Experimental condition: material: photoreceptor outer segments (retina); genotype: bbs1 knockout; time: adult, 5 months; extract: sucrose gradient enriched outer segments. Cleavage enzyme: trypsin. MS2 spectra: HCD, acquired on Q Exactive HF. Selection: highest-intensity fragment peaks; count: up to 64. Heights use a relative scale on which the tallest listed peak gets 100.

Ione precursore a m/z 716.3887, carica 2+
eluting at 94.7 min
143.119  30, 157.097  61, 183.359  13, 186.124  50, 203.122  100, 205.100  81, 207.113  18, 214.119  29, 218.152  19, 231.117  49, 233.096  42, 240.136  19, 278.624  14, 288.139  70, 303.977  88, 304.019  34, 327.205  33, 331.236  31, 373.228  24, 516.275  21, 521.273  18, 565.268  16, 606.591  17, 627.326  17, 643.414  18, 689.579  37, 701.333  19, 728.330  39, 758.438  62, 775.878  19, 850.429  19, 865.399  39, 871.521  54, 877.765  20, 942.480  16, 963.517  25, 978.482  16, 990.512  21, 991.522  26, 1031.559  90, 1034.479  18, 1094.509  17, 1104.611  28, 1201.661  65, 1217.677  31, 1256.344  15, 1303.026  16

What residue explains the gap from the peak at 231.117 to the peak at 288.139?
The gap equals 57.022 and corresponds to glycine (G), which has a residue mass of 57.021.

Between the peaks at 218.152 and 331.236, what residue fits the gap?
Here the gap is 113.084, a match for leucine or isoleucine (L/I) with its residue mass of 113.084.

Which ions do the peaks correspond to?
203.122 → a2
214.119 → int(AAA)
218.152 → y2
231.117 → b2
288.139 → b3
331.236 → y3
516.275 → y10(2+)
643.414 → y7
758.438 → y8
871.521 → y9
1031.559 → y10
1201.661 → y12

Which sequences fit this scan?
MVGLC[Carbamidomethyl]LDAAAVLAK (99%)